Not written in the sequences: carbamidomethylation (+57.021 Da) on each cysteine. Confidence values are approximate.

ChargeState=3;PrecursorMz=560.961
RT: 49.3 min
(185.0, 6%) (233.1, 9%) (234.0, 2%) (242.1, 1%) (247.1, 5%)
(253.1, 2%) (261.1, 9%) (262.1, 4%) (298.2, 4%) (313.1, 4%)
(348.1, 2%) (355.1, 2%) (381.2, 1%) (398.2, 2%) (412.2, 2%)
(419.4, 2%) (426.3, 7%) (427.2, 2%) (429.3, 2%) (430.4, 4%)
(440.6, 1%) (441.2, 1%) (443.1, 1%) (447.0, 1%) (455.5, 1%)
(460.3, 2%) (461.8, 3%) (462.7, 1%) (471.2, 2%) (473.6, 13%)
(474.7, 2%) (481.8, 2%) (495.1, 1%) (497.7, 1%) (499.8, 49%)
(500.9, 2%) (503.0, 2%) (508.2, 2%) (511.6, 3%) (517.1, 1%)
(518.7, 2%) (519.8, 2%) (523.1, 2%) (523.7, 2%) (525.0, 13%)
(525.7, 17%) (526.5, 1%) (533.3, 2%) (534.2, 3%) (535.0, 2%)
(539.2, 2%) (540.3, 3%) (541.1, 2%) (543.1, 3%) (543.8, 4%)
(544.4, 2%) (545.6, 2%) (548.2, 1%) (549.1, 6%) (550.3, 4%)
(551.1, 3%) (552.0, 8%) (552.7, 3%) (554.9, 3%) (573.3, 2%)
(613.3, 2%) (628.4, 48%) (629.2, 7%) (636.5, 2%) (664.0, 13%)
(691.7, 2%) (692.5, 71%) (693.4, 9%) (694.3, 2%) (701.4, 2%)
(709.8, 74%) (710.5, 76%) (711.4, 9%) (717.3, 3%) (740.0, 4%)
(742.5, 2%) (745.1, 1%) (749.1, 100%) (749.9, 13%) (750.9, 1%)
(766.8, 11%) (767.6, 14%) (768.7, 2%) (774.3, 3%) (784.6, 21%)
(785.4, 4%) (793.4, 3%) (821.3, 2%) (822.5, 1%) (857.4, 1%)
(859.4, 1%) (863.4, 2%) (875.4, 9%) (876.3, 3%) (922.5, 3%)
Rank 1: IAIGAPGELSHPDTFR (firm)
Modified residues: none
Calculated mass: 1679.8631 Da
Explained intensity: 41%
Ions assigned:
ion	m/z
y11^2+	628.4
y12^2+	664.0
y13^2+	692.5
y14^2+	749.1
y14^3+	499.8
y15^2+	784.6
b2	185.0
b3	298.2
b5	426.3
b5 isotope	427.2

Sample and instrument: Enzyme: trypsin. Fragmented by CID. Fragment m/z values are accurate only to about 0.5.